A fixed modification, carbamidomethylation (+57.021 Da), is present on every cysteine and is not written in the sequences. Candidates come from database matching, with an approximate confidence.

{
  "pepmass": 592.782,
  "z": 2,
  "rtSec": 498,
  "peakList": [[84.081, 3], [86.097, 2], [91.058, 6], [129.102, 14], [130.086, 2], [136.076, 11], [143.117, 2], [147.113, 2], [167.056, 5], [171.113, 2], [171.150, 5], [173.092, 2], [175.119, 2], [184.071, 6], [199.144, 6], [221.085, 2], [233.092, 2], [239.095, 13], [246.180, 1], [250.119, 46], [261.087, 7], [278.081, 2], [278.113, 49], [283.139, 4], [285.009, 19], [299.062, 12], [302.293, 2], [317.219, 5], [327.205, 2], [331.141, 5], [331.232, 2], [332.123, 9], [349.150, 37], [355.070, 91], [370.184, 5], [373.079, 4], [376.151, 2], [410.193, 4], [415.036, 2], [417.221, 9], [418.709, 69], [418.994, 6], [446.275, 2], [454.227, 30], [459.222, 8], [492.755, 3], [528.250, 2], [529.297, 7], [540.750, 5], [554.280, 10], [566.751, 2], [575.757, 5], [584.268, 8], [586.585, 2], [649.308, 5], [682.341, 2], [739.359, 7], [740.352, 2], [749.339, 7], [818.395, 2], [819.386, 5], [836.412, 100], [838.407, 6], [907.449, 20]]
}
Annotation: 175.119 y1; 417.221 y4; 554.280 y5; 682.341 y6; 739.359 y7; 370.184 y7²⁺; 836.412 y8; 418.709 y8²⁺; 907.449 y9; 454.227 y9²⁺; 278.113 b2; 349.150 b3; 819.386 y8-NH3; 410.193 y8-NH3²⁺; 261.087 b2-NH3; 331.141 b3-H2O; 332.123 b3-NH3; 250.119 a2; 584.268 prec-NH3²⁺; 283.139 int(PGQ); 136.076 Y immonium
Proposed peptide: NYAPGQHGQGR, probability 0.99
PTMs: none
Elemental formula: C49H73N19O16
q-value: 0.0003
Residues the ladder does not order: N1-Y2, G8-G10

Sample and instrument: The protein sample was treated with trypsin for digestion.